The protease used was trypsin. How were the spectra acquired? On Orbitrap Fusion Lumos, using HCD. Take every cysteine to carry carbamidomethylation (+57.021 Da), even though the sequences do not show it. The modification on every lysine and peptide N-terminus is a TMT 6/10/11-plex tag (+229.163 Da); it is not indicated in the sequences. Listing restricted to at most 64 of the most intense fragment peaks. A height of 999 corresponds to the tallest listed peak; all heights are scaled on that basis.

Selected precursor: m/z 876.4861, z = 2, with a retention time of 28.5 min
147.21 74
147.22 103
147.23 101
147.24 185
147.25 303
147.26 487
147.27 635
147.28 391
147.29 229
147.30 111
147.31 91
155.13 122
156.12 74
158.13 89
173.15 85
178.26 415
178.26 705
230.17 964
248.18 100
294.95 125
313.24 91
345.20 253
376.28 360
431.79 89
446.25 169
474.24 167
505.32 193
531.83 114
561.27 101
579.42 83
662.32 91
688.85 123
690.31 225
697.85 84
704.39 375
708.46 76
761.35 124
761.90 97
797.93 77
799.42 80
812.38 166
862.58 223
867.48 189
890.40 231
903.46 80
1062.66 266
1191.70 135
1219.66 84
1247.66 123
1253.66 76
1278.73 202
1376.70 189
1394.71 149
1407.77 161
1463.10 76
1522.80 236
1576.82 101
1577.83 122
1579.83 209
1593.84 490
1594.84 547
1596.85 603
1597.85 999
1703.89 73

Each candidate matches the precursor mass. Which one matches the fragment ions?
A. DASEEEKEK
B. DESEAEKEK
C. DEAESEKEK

Select B (DESEAEKEK). Matched b and y ions per candidate: 11 for A, 18 for B and 13 for C.

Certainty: high
Ions assigned: 230.17 [intact tag], 704.39 [y8++], 376.28 [y1+], 1062.66 [y5+], 345.20 [b1+], 890.40 [b6+], 690.31 [b4+], 862.58 [y3+], 1278.73 [y7+], 505.32 [y2+], 1376.70 [b8+], 867.48 [precursor-H2O++], 446.25 [a2+], 474.24 [b2+], 1407.77 [y8+], 1191.70 [y6+], 761.35 [b5+], 688.85 [b8++], 1247.66 [b7+], 531.83 [y5++], 561.27 [b3+], 662.32 [a4+], 1219.66 [a7+]